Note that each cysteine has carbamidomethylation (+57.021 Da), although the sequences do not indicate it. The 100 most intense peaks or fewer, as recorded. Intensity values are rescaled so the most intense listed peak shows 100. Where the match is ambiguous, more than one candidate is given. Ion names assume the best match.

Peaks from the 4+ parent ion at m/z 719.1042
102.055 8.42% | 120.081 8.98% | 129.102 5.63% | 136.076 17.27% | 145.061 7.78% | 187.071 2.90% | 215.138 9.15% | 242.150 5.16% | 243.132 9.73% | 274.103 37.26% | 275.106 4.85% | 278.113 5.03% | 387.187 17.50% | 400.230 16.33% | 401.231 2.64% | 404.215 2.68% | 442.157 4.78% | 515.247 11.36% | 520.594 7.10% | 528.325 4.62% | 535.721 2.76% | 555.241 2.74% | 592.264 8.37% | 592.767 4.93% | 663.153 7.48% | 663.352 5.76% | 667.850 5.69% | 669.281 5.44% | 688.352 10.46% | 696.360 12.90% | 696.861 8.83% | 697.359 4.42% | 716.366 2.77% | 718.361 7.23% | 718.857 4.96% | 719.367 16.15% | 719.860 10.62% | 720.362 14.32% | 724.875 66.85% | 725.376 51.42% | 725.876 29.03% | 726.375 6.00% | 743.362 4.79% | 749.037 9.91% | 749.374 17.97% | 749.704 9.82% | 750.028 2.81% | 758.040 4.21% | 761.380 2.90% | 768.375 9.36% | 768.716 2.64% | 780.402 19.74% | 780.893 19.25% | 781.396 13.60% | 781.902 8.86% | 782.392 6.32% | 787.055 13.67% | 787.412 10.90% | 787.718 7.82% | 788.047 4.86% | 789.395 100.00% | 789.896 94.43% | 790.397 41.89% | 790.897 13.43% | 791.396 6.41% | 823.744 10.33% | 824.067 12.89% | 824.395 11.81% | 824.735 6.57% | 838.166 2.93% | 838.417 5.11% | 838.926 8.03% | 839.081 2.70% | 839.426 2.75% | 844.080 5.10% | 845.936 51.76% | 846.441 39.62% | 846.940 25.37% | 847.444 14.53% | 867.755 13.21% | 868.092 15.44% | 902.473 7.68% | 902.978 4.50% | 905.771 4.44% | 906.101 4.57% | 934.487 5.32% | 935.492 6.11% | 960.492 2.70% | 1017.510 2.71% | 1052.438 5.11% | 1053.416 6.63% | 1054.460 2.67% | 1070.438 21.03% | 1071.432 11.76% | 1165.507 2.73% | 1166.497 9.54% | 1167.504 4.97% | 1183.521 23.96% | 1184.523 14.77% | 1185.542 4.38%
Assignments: 667.850 is y12++, 696.360 is y13++ +G, 724.875 is y14++ +G, 789.395 is y15++ +E, 845.936 is y16++ +I, 902.473 is y17++ +L, 749.037 is y21+++, 787.055 is y23+++ +GG, 145.061 is b2+ +SG, 274.103 is b3+ +E, 387.187 is b4+ +L, 515.247 is b5+ +Q, 1070.438 is b11+, 1183.521 is b12+ +L, 716.366 is y14-NH3++, 555.241 is b6-NH3+, 1053.416 is b11-NH3+, 1165.507 is b12-H2O+, 1166.497 is b12-NH3+, 187.071 is internal GE, 215.138 is internal EL-CO, 242.150 is internal LQ, 243.132 is internal EL, 442.157 is internal PDDN, 102.055 is imm E, 120.081 is imm F, 275.106 is b3+ M+1, 696.861 is y13++ M+1, 697.359 is y13++ M+2, 725.376 is y14++ M+1, 725.876 is y14++ M+2, 726.375 is y14++ M+3, 749.374 is y21+++ M+1, 749.704 is y21+++ M+2, 789.896 is y15++ M+1, 790.397 is y15++ M+2, 790.897 is y15++ M+3, 846.441 is y16++ M+1, 846.940 is y16++ M+2, 847.444 is y16++ M+3, 902.978 is y17++ M+1, 1071.432 is b11+ M+1, 1167.504 is b12-NH3+ M+1, 1184.523 is b12+ M+1
Peptide: SGELQGGPDDNLIEGGGTKFVCKPGARN [very likely]
Chemical formula: C120H193N37O43S
Theoretical neutral mass: 2872.3774 Da
Mass error: +3.6 ppm
Intensity explained: 67%
Backbone bonds with an ion: 11 of 27
Species: Homo sapiens

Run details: The origin of the sample is Homo sapiens. This is a methods study that refines preparation of the anti-K-GG (di-glycine remnant) antibody for routine enrichment and quantification of ubiquitination sites. Triple-SILAC Jurkat cells were left untreated or treated with the proteasome inhibitor MG132 or the deubiquitinase inhibitor PR-619, K-GG enriched and fractionated by basic reversed-phase chromatography. Separate runs titrate the protein input amount and the amount of crosslinked antibody. Experimental condition: extract: K-GG peptide immunoprecipitation; dose: 5 mg protein input. Peptide fragmentation: HCD.